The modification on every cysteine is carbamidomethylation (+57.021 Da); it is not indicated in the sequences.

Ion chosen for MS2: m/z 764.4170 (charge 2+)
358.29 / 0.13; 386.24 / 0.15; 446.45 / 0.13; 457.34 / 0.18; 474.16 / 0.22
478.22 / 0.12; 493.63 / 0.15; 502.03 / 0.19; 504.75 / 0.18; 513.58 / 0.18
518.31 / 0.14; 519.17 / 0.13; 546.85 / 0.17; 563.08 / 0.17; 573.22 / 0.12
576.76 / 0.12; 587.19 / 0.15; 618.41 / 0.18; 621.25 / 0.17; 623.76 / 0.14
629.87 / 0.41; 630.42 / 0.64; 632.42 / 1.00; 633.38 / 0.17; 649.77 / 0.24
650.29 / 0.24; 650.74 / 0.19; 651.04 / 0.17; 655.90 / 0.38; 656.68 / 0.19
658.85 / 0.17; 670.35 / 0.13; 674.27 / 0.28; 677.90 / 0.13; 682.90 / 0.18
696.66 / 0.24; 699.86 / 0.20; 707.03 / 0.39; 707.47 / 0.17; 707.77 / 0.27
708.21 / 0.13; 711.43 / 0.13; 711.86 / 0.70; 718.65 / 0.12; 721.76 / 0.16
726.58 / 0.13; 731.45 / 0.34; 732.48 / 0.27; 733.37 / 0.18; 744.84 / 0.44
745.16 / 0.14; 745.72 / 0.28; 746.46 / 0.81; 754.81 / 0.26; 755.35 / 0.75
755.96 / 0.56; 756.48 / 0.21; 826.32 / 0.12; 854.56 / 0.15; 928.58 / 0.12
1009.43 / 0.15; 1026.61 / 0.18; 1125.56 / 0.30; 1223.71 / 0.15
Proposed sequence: RINGEANVTAVNAAK [99%]
Mods: none; Calculated mass: 1526.8165 Da; Backbone bonds with an ion: 6 of 14; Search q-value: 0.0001; Order not fixed by the main ion series: R1-I2, N3-V8, N12-A13, A14-K15
Ions assigned:
573.22	y6
674.27	y7
629.87	y13^2
854.56	b8
1026.61	b10
1125.56	b11
655.90	b13^2
386.24	y4-NH3
1009.43	b10-NH3

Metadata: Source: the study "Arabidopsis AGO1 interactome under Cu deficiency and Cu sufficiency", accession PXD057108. The origin of the sample is Arabidopsis thaliana. Sample conditions: strain: Col-0; material: seedlings; time: 12 days growth; extract: Strep-Tactin affinity purification of TST-AGO1 complexes. Digest: trypsin. MS instrument: Orbitrap Fusion | fragmentation: CID. Expect fragment mass errors of up to 0.5 m/z.